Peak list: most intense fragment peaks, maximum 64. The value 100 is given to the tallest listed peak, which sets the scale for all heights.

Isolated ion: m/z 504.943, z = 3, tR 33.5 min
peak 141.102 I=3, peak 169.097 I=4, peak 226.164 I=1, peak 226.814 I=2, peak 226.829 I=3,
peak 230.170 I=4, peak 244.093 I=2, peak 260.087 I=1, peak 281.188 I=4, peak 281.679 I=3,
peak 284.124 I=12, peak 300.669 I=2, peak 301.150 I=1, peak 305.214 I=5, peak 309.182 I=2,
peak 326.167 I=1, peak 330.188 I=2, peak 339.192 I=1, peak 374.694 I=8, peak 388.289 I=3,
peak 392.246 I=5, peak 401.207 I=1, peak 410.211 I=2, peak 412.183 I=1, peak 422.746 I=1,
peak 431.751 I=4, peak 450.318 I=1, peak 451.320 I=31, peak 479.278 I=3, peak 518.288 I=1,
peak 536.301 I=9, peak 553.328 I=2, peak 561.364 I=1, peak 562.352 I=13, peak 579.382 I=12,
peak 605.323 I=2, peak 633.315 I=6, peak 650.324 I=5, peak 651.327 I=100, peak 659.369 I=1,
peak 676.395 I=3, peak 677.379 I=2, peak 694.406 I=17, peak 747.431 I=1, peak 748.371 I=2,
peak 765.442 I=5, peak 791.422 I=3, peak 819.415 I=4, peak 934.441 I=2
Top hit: [+304.2071]-SSGDPADQK[+304.2071] (0.99)
PTMs: a TMTpro tag on the N-terminus and a TMTpro tag on K9
Calculated mass: 1511.8077 Da
Matched intensity: 85%
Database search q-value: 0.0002
Observed mass: 1511.807 Da
Order taken from the database: none
Peak labels: int. PA-CO (141.102); int. PA (169.097); y1^2+ (226.164); int. DQ (244.093); int. SGD (260.087); y2-NH3^2+ (281.679); int. DPA (284.124); whole tag (305.214); y3-NH3^2+ (339.192); b1 (392.246); int. PADQ (412.183); y5-H2O^2+ (422.746); y5^2+ (431.751); y1 (451.320); b2 (479.278); b3-H2O (518.288); b3 (536.301); y2-H2O (561.364); y2-NH3 (562.352); y2 (579.382); b4-H2O (633.315); b4 (651.327); y3-H2O (676.395); y3-NH3 (677.379); y3 (694.406); y4-H2O (747.431); y4 (765.442); a6 (791.422); b6 (819.415); b7 (934.441)

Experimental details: Protease: trypsin. MS instrument: Orbitrap Fusion Lumos.